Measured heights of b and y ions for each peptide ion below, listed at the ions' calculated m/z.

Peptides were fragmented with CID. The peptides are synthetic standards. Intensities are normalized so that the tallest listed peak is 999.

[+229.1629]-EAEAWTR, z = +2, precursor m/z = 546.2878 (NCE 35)
BEGIN PEAKS
MZ=533.283|INT=999 y4
MZ=559.292|INT=957 b3
MZ=630.330|INT=900 b4
MZ=816.409|INT=676 b5
MZ=733.363|INT=549 y6
MZ=917.457|INT=492 b6
MZ=359.213|INT=394 b1
MZ=175.119|INT=267 y1
MZ=430.250|INT=267 b2
MZ=331.666|INT=197 y5++
MZ=662.326|INT=127 y5
MZ=462.246|INT=98 y3
MZ=276.167|INT=56 y2
MZ=367.185|INT=42 y6++
END PEAKS

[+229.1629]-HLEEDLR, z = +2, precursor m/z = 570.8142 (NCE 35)
BEGIN PEAKS
MZ=853.425|INT=999 b5
MZ=288.203|INT=789 y2
MZ=532.273|INT=50 y4
MZ=175.119|INT=40 y1
MZ=480.313|INT=40 b2
MZ=367.229|INT=30 b1
MZ=427.216|INT=30 b5++
MZ=609.356|INT=30 b3
MZ=738.398|INT=30 b4
MZ=966.509|INT=30 b6
MZ=403.230|INT=20 y3
MZ=661.315|INT=20 y5
MZ=774.399|INT=20 y6
END PEAKS

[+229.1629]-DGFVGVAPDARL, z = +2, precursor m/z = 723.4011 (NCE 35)
BEGIN PEAKS
MZ=1087.562|INT=999 b9
MZ=359.240|INT=589 y3
MZ=875.482|INT=250 b7
MZ=1101.605|INT=250 y11
MZ=804.445|INT=220 b6
MZ=657.854|INT=160 b11++
MZ=345.197|INT=130 b1
MZ=798.447|INT=130 y8
MZ=549.287|INT=120 b3
MZ=648.355|INT=120 b4
MZ=705.377|INT=120 b5
MZ=642.357|INT=70 y6
MZ=897.515|INT=70 y9
MZ=571.320|INT=50 y5
MZ=402.219|INT=30 b2
MZ=1044.584|INT=20 y10
MZ=1158.599|INT=20 b10
MZ=288.203|INT=10 y2
MZ=741.425|INT=10 y7
END PEAKS

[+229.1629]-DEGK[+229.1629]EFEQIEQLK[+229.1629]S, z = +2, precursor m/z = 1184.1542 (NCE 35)
BEGIN PEAKS
MZ=1131.633|INT=999 b13++
MZ=1012.059|INT=869 y13++
MZ=947.538|INT=380 y12++
MZ=1663.858|INT=280 b10
MZ=1350.747|INT=240 y9
MZ=1017.562|INT=230 b5
MZ=1293.673|INT=220 b7
MZ=833.493|INT=210 y5
MZ=888.519|INT=150 b4
MZ=1074.636|INT=150 y7
MZ=704.450|INT=140 y4
MZ=896.462|INT=140 b11++
MZ=946.577|INT=140 y6
MZ=1421.731|INT=140 b8
MZ=1164.630|INT=120 b6
MZ=1534.815|INT=120 b9
MZ=463.308|INT=110 y2
MZ=953.004|INT=90 b12++
MZ=576.392|INT=80 y3
MZ=647.340|INT=60 b7++
MZ=832.433|INT=60 b10++
MZ=345.197|INT=50 b1
MZ=1479.789|INT=50 y10
MZ=1791.917|INT=50 b11
MZ=537.821|INT=40 y7++
MZ=1905.001|INT=40 b12
MZ=474.240|INT=30 b2
MZ=1203.678|INT=30 y8
MZ=1894.069|INT=30 y12
MZ=602.343|INT=10 y8++
MZ=711.369|INT=10 b8++
MZ=740.398|INT=10 y10++
END PEAKS

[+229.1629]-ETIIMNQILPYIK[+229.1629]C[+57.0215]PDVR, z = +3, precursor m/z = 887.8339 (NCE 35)
BEGIN PEAKS
MZ=1194.657|INT=999 b16++
MZ=865.995|INT=789 y12++
MZ=1376.756|INT=280 y9
MZ=688.882|INT=240 y9++
MZ=686.429|INT=220 b4
MZ=817.469|INT=180 b5
MZ=1285.739|INT=170 b9
MZ=1059.571|INT=150 b7
MZ=1172.655|INT=150 b8
MZ=274.187|INT=140 y2
MZ=573.345|INT=130 b3
MZ=745.424|INT=120 y10++
MZ=1008.602|INT=110 b13++
MZ=988.537|INT=80 y14++
MZ=801.966|INT=70 y11++
MZ=923.016|INT=70 y13++
MZ=931.512|INT=60 b6
MZ=1244.191|INT=60 b17++
MZ=359.213|INT=50 b1
MZ=646.298|INT=50 y5
MZ=1088.617|INT=50 b14++
MZ=1152.145|INT=50 y17++
MZ=1003.556|INT=40 y6
MZ=1045.079|INT=40 y15++
MZ=1489.840|INT=40 y10
MZ=460.260|INT=30 b2
MZ=640.355|INT=30 y8++
MZ=1116.640|INT=30 y7
MZ=486.267|INT=20 y4
MZ=558.823|INT=20 y7++
MZ=1101.621|INT=20 y16++
MZ=1279.703|INT=20 y8
MZ=1545.855|INT=20 b11
END PEAKS

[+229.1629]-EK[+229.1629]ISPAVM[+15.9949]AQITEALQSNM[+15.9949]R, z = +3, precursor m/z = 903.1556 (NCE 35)
BEGIN PEAKS
MZ=765.442|INT=999 b10++
MZ=821.984|INT=820 b11++
MZ=972.547|INT=553 b14++
MZ=1065.499|INT=500 y9
MZ=1093.119|INT=500 b16++
MZ=937.029|INT=303 b13++
MZ=665.894|INT=285 b8++
MZ=651.288|INT=250 y5
MZ=523.229|INT=232 y4
MZ=764.372|INT=232 y6
MZ=835.409|INT=232 y7
MZ=592.376|INT=214 b7++
MZ=872.508|INT=214 b12++
MZ=964.452|INT=214 y8
MZ=1029.089|INT=214 b15++
MZ=1178.583|INT=214 y10
MZ=701.412|INT=178 b9++
MZ=458.797|INT=161 b4++
MZ=542.842|INT=125 b6++
MZ=847.914|INT=125 y15++
MZ=1183.745|INT=89 b7
MZ=1306.642|INT=89 y11
MZ=1377.679|INT=89 y12
MZ=829.555|INT=71 b3
MZ=916.587|INT=71 b4
MZ=1136.635|INT=71 b17++
MZ=1267.174|INT=71 b19++
MZ=436.197|INT=54 y3
MZ=1084.677|INT=54 b6
MZ=1193.656|INT=54 b18++
MZ=415.281|INT=36 b3++
MZ=589.795|INT=36 y10++
MZ=689.343|INT=36 y12++
MZ=812.395|INT=36 y14++
MZ=1330.781|INT=36 b8
MZ=1401.818|INT=36 b9
MZ=1524.714|INT=36 y13
MZ=359.213|INT=18 b1
MZ=762.861|INT=18 y13++
MZ=1175.127|INT=18 y19++
END PEAKS

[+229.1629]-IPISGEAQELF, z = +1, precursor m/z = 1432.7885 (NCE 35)
BEGIN PEAKS
MZ=1267.710|INT=999 b10
MZ=1154.625|INT=859 b9
MZ=1090.542|INT=629 y10
MZ=1025.583|INT=300 b8
MZ=826.487|INT=230 b6
MZ=897.524|INT=210 b7
MZ=553.391|INT=80 b3
MZ=640.423|INT=70 b4
MZ=697.445|INT=60 b5
MZ=880.405|INT=40 y8
MZ=440.307|INT=10 b2
END PEAKS

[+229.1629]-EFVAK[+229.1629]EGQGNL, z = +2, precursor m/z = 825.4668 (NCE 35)
BEGIN PEAKS
MZ=759.919|INT=999 b10++
MZ=581.847|INT=230 b6++
MZ=674.387|INT=220 b8++
MZ=702.898|INT=150 b9++
MZ=1045.584|INT=130 y8
MZ=506.281|INT=100 b2
MZ=359.213|INT=80 b1
MZ=605.350|INT=80 b3
MZ=517.326|INT=70 b5++
MZ=1291.721|INT=70 y10
MZ=676.387|INT=60 b4
MZ=1033.645|INT=60 b5
MZ=610.358|INT=50 b7++
MZ=974.547|INT=50 y7
MZ=1162.687|INT=50 b6
MZ=487.777|INT=40 y7++
MZ=617.289|INT=40 y6
MZ=488.246|INT=30 y5
MZ=523.296|INT=30 y8++
MZ=1144.652|INT=30 y9
MZ=646.364|INT=10 y10++
END PEAKS

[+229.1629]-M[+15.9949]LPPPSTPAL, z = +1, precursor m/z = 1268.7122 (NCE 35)
BEGIN PEAKS
MZ=779.430|INT=999 y8
MZ=969.528|INT=300 b7
MZ=1137.618|INT=210 b9
MZ=892.514|INT=140 y9
MZ=682.377|INT=120 y7
MZ=490.290|INT=90 b2
MZ=868.480|INT=60 b6
MZ=587.342|INT=30 b3
MZ=377.206|INT=20 b1
MZ=585.324|INT=20 y6
END PEAKS

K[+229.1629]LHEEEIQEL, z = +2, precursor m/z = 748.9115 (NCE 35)
BEGIN PEAKS
MZ=683.364|INT=999 b9++
MZ=618.843|INT=599 b8++
MZ=554.814|INT=290 b7++
MZ=498.272|INT=210 b6++
MZ=1108.620|INT=190 b7
MZ=995.536|INT=70 b6
MZ=471.349|INT=60 b2
MZ=608.408|INT=40 b3
MZ=737.451|INT=40 b4
MZ=866.493|INT=40 b5
MZ=1026.474|INT=40 y8
MZ=389.203|INT=30 y3
MZ=433.750|INT=30 b5++
MZ=502.287|INT=20 y4
MZ=631.330|INT=10 y5
END PEAKS

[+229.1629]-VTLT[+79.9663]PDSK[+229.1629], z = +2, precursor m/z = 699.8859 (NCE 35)
BEGIN PEAKS
MZ=675.387|INT=999 y4
MZ=463.308|INT=460 y2
MZ=936.464|INT=220 b6
MZ=376.276|INT=100 y1
MZ=543.370|INT=90 b3
MZ=329.239|INT=70 b1
MZ=1070.533|INT=60 y7
MZ=430.286|INT=50 b2
MZ=1023.496|INT=40 b7
MZ=724.384|INT=30 b4
MZ=578.335|INT=20 y3
MZ=856.401|INT=20 y5
MZ=969.486|INT=20 y6
END PEAKS

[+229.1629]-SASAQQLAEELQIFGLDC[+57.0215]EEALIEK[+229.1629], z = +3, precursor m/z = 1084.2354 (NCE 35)
BEGIN PEAKS
MZ=505.318|INT=999 y2
MZ=1335.666|INT=924 y9
MZ=1505.772|INT=811 y11
MZ=731.486|INT=792 y4
MZ=1745.927|INT=792 b14
MZ=618.402|INT=697 y3
MZ=1598.859|INT=697 b13
MZ=1068.558|INT=679 y16++
MZ=1357.716|INT=584 b11
MZ=986.547|INT=547 b8
MZ=376.276|INT=490 y1
MZ=1485.775|INT=434 b12
MZ=915.510|INT=415 b7
MZ=826.924|INT=396 y12++
MZ=1244.632|INT=377 b10
MZ=802.426|INT=321 b6
MZ=1916.033|INT=283 b16
MZ=931.566|INT=264 y6
MZ=1060.609|INT=245 y7
MZ=1115.589|INT=245 b9
MZ=1652.840|INT=245 y12
MZ=883.466|INT=226 y13++
MZ=674.367|INT=207 b5
MZ=947.495|INT=188 y14++
MZ=388.239|INT=170 b2
MZ=753.390|INT=132 y11++
MZ=1220.639|INT=132 y8
MZ=1004.037|INT=113 y15++
MZ=1448.750|INT=113 y10
MZ=1168.598|INT=94 y18++
MZ=1802.949|INT=94 b15
MZ=366.247|INT=75 y4++
MZ=1388.717|INT=75 y22++
MZ=1765.924|INT=75 y13
MZ=1467.752|INT=57 y24++
MZ=546.308|INT=38 b4
MZ=317.202|INT=19 b1
MZ=1133.080|INT=19 y17++
MZ=1893.983|INT=19 y14
END PEAKS

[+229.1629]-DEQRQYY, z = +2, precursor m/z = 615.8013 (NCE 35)
BEGIN PEAKS
MZ=525.264|INT=999 b6++
MZ=757.363|INT=839 y5
MZ=474.240|INT=829 b2
MZ=345.145|INT=809 y2
MZ=886.405|INT=629 y6
MZ=379.703|INT=559 b4++
MZ=443.706|INT=509 y6++
MZ=758.399|INT=460 b4
MZ=473.203|INT=190 y3
MZ=182.081|INT=60 y1
MZ=629.304|INT=60 y4
MZ=1049.521|INT=50 b6
MZ=379.185|INT=20 y5++
END PEAKS

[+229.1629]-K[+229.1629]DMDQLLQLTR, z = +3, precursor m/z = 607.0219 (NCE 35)
BEGIN PEAKS
MZ=474.765|INT=999 b4++
MZ=351.731|INT=669 b2++
MZ=715.908|INT=490 b8++
MZ=833.496|INT=490 b3
MZ=871.536|INT=480 y7
MZ=595.336|INT=300 b6++
MZ=538.794|INT=220 b5++
MZ=651.878|INT=160 b7++
MZ=1117.603|INT=160 y9
MZ=822.973|INT=150 b10++
MZ=772.450|INT=130 b9++
MZ=630.393|INT=120 y5
MZ=517.309|INT=100 y4
MZ=315.700|INT=90 y5++
MZ=417.251|INT=80 b3++
MZ=743.477|INT=80 y6
MZ=702.455|INT=50 b2
MZ=294.218|INT=40 b1++
MZ=986.563|INT=40 y8
MZ=389.251|INT=30 y3
MZ=948.522|INT=30 b4
MZ=175.119|INT=20 y1
MZ=259.158|INT=20 y4++
MZ=372.242|INT=20 y6++
MZ=1232.630|INT=20 y10
MZ=276.167|INT=10 y2
MZ=559.305|INT=10 y9++
MZ=1076.581|INT=10 b5
MZ=1302.749|INT=10 b7
END PEAKS